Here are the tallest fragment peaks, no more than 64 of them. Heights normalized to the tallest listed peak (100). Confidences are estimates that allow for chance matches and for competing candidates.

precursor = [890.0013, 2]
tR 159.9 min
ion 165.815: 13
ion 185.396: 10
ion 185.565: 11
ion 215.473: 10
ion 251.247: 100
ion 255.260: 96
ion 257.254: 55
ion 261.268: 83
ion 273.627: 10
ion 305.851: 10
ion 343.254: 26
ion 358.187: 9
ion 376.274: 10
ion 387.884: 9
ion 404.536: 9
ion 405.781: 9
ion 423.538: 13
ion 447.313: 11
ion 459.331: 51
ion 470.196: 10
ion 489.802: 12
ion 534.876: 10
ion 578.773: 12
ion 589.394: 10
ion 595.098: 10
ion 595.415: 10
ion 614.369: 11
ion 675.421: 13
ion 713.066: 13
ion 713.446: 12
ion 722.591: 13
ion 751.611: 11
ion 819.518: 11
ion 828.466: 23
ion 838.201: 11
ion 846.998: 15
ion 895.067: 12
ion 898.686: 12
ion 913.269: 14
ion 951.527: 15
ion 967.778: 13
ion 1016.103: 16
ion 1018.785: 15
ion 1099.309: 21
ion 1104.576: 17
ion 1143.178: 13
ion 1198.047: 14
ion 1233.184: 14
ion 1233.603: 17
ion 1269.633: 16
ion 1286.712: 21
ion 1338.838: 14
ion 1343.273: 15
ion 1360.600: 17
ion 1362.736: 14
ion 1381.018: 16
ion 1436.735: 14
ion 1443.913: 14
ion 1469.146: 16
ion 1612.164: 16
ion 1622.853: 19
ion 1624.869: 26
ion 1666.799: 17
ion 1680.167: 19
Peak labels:
m/z 376.27: y1+ +K(tmt)
m/z 447.31: y2+ +A
m/z 675.42: y4+ +EV
m/z 951.53: y6+ +FE
m/z 1436.74: y11+
m/z 343.25: b1+ +(tmt)-L
m/z 614.37: b4+ +VGD
m/z 713.45: b5+ +V
m/z 828.47: b6+ +D
m/z 1104.58: b8+ +FE
m/z 1233.60: b9+ +E
Sequences that fit:
1) (tmt)-LVGDVDFEEVAK(tmt): 90%
Modified residues: a TMT 6/10/11-plex tag on the N-terminus and a TMT 6/10/11-plex tag on K12
Monoisotopic mass: 1777.9868 Da
Precursor error: +0.7 ppm
Share of listed intensity explained: 14%
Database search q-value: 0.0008
Protein: methenyltetrahydrofolate cyclohydrolase (MGAL_10B068660, A0A8B6ES68)

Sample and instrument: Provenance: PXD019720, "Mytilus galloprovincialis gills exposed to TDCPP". Sampled organism(s): Mytilus galloprovincialis. Peptides were produced with trypsin as the protease. These spectra were measured on LTQ Orbitrap Elite.